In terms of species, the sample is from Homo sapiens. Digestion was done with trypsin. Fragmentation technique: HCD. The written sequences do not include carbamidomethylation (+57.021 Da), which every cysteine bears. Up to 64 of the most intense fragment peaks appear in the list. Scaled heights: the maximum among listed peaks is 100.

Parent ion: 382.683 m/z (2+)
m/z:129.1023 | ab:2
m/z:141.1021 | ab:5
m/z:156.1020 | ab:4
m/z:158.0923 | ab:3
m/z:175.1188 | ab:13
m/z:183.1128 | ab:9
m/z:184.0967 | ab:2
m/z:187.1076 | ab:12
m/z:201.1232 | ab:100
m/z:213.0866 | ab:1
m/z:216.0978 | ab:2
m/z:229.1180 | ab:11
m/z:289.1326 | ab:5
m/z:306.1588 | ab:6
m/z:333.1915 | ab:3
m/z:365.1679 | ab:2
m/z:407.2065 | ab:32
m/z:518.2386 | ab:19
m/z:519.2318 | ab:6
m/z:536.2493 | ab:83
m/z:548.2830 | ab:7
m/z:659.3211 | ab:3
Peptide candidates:
#1 DLETMR - strong, 95%
Formula: C30H53N9O12S | Calculated monoisotopic mass: 763.3534 Da | Cleavages seen: 4 of 5 | Observed mass: 763.351 Da | Residues the ladder does not order: D1-L2
Marked peaks: 175.1188 = y1 +R; 306.1588 = y2 +M; 407.2065 = y3 +T; 536.2493 = y4 +E; 229.1180 = b2 +DL; 158.0923 = y1-NH3; 289.1326 = y2-NH3; 518.2386 = y4-H2O; 201.1232 = a2